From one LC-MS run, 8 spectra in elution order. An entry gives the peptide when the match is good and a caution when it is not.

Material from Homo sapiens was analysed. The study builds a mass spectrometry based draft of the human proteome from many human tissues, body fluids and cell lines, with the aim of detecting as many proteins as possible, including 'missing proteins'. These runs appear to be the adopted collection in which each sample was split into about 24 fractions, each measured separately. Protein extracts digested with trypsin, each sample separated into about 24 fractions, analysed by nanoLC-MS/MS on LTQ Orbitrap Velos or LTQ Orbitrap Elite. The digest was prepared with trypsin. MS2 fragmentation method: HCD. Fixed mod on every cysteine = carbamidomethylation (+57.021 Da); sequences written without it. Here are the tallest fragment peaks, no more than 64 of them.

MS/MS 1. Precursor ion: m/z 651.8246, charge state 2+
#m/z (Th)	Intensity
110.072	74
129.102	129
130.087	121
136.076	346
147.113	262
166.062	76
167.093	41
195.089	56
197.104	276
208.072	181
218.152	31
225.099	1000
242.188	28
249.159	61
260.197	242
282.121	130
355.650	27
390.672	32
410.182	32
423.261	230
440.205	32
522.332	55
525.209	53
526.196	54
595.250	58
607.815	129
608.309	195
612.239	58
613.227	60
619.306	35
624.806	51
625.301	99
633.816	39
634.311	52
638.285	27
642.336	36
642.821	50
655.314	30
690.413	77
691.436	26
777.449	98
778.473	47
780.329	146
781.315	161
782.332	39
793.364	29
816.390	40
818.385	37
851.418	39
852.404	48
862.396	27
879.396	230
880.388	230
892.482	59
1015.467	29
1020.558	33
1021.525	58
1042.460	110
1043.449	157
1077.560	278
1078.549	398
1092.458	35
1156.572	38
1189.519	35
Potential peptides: {"SHGQDSPAVYLK selected as M+1": "favoured, 75%", "SHGQ[Deamidated]DSPAVYLK": "outside chance, 10%"}
Fragment ions, taking the likeliest candidate: 147.113 y(1) | 260.197 y(2) | 423.261 y(3) | 522.332 y(4) | 690.413 y(6) | 777.449 y(7) | 892.482 y(8) | 1077.560 y(10) | 607.815 y(11)(2+) | 225.099 b(2) | 282.121 b(3) | 410.182 b(4) | 525.209 b(5) | 612.239 b(6) | 780.329 b(8) | 390.672 b(8)(2+) | 879.396 b(9) | 440.205 b(9)(2+) | 1042.460 b(10) | 129.102 y(1)-H2O | 130.087 y(1)-NH3 | 242.188 y(2)-H2O | 197.104 a(2) | 642.821 precursor-NH3(2+) | 167.093 int(HG-CO) | 195.089 int(HG) | 110.072 immonium H | 136.076 immonium Y

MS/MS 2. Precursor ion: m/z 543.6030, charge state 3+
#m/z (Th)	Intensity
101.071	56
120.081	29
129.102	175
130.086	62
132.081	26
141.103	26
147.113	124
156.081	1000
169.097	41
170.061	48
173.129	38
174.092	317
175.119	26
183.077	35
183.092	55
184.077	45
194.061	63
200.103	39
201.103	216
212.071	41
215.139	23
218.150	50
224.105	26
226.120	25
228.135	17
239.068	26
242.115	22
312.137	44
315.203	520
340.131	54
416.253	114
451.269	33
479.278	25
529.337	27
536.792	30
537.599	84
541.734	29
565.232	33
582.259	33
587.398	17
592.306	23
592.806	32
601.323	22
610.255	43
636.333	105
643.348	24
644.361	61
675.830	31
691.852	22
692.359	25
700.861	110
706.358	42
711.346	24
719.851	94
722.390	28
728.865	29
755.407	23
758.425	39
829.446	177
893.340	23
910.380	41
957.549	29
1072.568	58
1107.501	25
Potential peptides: {"[Carbamyl]-WEAQNKGQDLTPAK": "probable, 90%"}
Cleavages seen: 8 of 13; Order not fixed by the main ion series: W1-N5, G7-Q8
Fragment ions: 147.113 y(1) | 218.150 y(2) | 315.203 y(3) | 416.253 y(4) | 529.337 y(5) | 644.361 y(6) | 829.446 y(8) | 957.549 y(9) | 479.278 y(9)(2+) | 129.102 y(1)-H2O | 130.086 y(1)-NH3 | 755.407 y(7)-NH3 | 691.852 y(13)-NH3(2+) | 541.734 b(9)-H2O(2+) | 537.599 precursor-H2O(3+) | 101.071 immonium Q | 692.359 y(13)-NH3(2+) iso1

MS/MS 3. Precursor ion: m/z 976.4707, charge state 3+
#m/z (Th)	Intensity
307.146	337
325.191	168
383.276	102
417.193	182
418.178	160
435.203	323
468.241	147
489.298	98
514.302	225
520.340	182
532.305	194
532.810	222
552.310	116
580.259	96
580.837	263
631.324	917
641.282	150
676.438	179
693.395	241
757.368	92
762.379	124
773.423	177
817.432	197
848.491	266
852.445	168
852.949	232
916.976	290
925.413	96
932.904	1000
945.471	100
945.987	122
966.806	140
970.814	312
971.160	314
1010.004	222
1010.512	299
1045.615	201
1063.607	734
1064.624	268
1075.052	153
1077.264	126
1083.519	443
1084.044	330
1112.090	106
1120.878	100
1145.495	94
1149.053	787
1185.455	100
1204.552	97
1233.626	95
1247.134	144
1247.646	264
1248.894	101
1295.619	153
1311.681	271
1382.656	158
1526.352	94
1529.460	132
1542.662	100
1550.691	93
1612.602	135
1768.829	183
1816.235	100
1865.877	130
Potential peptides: {"RLLHGVGDKSPPQCSAEGEFMPVQCK": "secure, 99%"}
Cleavages seen: 15 of 25; Order not fixed by the main ion series: R1-L3, G5-V6, G7-D8, K9-S10, P12-Q13, C14-A16, P22-V23, C25-K26
Fragment ions: 307.146 y(2) | 435.203 y(3) | 631.324 y(5) | 762.379 y(6) | 1542.662 y(13) | 932.904 y(16)(2+) | 1204.552 y(22)(2+) | 383.276 b(3) | 520.340 b(4) | 676.438 b(6) | 848.491 b(8) | 1063.607 b(10) | 532.305 b(10)(2+) | 580.837 b(11)(2+) | 693.395 b(13)(2+) | 852.445 b(16)(2+) | 916.976 b(17)(2+) | 945.471 b(18)(2+) | 1010.004 b(19)(2+) | 1083.519 b(20)(2+) | 1149.053 b(21)(2+) | 1247.134 b(23)(2+) | 417.193 y(3)-H2O | 418.178 y(3)-NH3 | 1045.615 b(10)-H2O | 1382.656 b(25)-NH3(2+) | 970.814 precursor-NH3(3+) | 325.191 int(PVQ) | 532.810 b(10)(2+) iso1 | 852.949 b(16)(2+) iso1 | 1010.512 b(19)(2+) iso1 | 1247.646 b(23)(2+) iso1

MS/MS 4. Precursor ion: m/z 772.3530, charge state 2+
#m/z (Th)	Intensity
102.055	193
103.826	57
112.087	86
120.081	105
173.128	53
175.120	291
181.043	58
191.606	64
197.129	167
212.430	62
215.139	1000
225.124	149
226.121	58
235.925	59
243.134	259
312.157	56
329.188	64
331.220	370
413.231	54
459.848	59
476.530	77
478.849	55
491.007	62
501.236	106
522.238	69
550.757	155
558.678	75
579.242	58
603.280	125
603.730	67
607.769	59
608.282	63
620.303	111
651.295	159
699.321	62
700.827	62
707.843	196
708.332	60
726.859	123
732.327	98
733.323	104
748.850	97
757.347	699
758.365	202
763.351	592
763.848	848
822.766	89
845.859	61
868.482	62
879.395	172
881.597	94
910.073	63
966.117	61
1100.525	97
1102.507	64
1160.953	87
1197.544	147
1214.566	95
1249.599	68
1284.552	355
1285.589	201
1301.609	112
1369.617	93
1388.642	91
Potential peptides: {"[Acetyl]-SISNGFFECERR": "secure, 99%"}
Cleavages seen: 8 of 11; Order not fixed by the main ion series: F6-E8, C9-E10
Fragment ions: 175.120 y(1) | 331.220 y(2) | 620.303 y(4) | 522.238 y(7)(2+) | 550.757 y(8)(2+) | 1214.566 y(9) | 607.769 y(9)(2+) | 651.295 y(10)(2+) | 707.843 y(11)(2+) | 243.134 b(2) | 501.236 b(5) | 1369.617 b(11) | 603.280 y(4)-NH3 | 732.327 y(5)-NH3 | 879.395 y(6)-NH3 | 1284.552 y(10)-NH3 | 699.321 y(11)-NH3(2+) | 225.124 b(2)-H2O | 312.157 b(3)-H2O | 102.055 a(1) | 215.139 a(2) | 763.351 precursor-H2O(2+) | 763.848 precursor-NH3(2+) | 112.087 immonium R-NH3 | 120.081 immonium F

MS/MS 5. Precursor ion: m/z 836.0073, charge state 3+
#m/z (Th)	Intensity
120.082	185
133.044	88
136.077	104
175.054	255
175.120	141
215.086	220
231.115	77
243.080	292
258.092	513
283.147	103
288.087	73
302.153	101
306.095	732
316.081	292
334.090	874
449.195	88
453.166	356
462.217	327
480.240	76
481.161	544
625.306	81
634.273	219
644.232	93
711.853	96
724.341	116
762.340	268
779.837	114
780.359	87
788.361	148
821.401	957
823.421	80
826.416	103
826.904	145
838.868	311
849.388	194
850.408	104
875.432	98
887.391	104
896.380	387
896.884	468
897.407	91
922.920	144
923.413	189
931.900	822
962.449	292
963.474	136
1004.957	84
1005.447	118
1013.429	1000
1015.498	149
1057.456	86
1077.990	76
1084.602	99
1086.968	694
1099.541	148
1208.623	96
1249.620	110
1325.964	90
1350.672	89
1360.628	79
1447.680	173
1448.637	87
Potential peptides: {"[Acetyl]-CMFYADTQSCTHSLQGQNCR": "secure, 99%"}
Cleavages seen: 11 of 19; Order not fixed by the main ion series: C1-M2, T7-H12, G16-Q17, N18-C19
Fragment ions: 175.120 y(1) | 449.195 y(3) | 634.273 y(5) | 762.340 y(6) | 875.432 y(7) | 962.449 y(8) | 838.868 y(14)(2+) | 896.380 y(15)(2+) | 931.900 y(16)(2+) | 1013.429 y(17)(2+) | 1086.968 y(18)(2+) | 334.090 b(2) | 481.161 b(3) | 644.232 b(4) | 779.837 y(13)-NH3(2+) | 316.081 b(2)-H2O | 175.054 a(1) | 306.095 a(2) | 453.166 a(3) | 120.082 immonium F | 133.044 immonium C(cam) | 136.077 immonium Y | 896.884 y(15)(2+) iso1

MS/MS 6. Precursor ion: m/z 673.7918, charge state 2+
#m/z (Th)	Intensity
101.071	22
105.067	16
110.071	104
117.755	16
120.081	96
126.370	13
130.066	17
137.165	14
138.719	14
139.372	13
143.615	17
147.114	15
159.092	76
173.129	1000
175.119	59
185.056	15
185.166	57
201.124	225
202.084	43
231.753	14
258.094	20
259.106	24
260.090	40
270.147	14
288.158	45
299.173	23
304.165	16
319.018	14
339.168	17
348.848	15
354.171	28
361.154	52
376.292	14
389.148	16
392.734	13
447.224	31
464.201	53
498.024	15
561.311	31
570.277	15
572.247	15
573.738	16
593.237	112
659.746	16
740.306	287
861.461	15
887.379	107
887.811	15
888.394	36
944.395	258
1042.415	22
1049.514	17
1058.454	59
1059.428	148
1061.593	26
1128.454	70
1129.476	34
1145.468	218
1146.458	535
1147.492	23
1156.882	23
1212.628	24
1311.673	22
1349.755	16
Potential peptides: {"SISN[Deamidated]GFFECER": "secure, 99%"}
Cleavages seen: 9 of 10; Order not fixed by the main ion series: S1-I2
Fragment ions: 175.119 y(1) | 304.165 y(2) | 464.201 y(3) | 593.237 y(4) | 740.306 y(5) | 887.379 y(6) | 944.395 y(7) | 1059.428 y(8) | 1146.458 y(9) | 573.738 y(9)(2+) | 201.124 b(2) | 288.158 b(3) | 1042.415 y(8)-NH3 | 1128.454 y(9)-H2O | 270.147 b(3)-H2O | 173.129 a(2) | 260.090 int(SN[Deamidated]G) | 120.081 immonium F

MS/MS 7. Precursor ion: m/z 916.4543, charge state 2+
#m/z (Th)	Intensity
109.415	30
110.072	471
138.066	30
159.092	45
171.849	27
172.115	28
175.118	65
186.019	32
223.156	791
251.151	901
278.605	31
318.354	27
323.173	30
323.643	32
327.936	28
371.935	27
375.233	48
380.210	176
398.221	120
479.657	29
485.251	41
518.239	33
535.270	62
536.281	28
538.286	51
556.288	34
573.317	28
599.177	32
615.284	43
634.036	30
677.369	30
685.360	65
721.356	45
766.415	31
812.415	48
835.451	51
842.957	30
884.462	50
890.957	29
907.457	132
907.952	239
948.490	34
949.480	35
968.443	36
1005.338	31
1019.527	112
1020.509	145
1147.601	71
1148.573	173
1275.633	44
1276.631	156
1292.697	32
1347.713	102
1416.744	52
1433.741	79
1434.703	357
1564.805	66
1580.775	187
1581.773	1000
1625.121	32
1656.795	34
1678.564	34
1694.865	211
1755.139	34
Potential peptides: {"HLFSAQQAN[Deamidated]LWCLSR": "probable, 95%", "HLFSAQQ[Deamidated]ANLWCLSR": "outside chance, 5%"}
Cleavages seen: 12 of 14; Order not fixed by the main ion series: N9-L10, L13-S14
Fragment ions, taking the likeliest candidate: 175.118 y(1) | 375.233 y(3) | 535.270 y(4) | 721.356 y(5) | 949.480 y(7) | 1020.509 y(8) | 1148.573 y(9) | 1276.631 y(10) | 1434.703 y(12) | 1581.773 y(13) | 1694.865 y(14) | 251.151 b(2) | 398.221 b(3) | 485.251 b(4) | 556.288 b(5) | 812.415 b(7) | 518.239 y(4)-NH3 | 380.210 b(3)-H2O | 538.286 b(5)-H2O | 223.156 a(2) | 907.457 precursor-H2O(2+) | 907.952 precursor-NH3(2+) | 110.072 immonium H | 159.092 immonium W

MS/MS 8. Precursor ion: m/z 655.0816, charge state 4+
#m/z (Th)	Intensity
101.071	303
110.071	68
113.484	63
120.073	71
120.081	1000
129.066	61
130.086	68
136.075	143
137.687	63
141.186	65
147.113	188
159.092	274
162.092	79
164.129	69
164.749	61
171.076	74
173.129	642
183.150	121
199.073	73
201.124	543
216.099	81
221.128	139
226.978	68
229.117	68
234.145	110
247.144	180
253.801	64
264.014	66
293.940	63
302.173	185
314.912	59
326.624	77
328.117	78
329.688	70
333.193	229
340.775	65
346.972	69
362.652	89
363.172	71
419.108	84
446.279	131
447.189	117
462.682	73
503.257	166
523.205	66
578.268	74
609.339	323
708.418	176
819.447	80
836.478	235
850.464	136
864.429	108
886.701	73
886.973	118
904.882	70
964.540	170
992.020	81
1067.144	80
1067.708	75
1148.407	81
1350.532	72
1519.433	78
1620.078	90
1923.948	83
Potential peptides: {"SLTPLEGTQDTFTNFQQVYLWK selected as M+1": "probable, 85%"}
Cleavages seen: 9 of 21; Order not fixed by the main ion series: S1-L2, P4-F15
Fragment ions: 147.113 y(1) | 333.193 y(2) | 446.279 y(3) | 609.339 y(4) | 708.418 y(5) | 836.478 y(6) | 964.540 y(7) | 201.124 b(2) | 302.173 b(3) | 130.086 y(1)-NH3 | 819.447 y(6)-NH3 | 173.129 a(2) | 216.099 int(TN) | 101.071 immonium Q | 120.081 immonium F | 136.075 immonium Y | 159.092 immonium W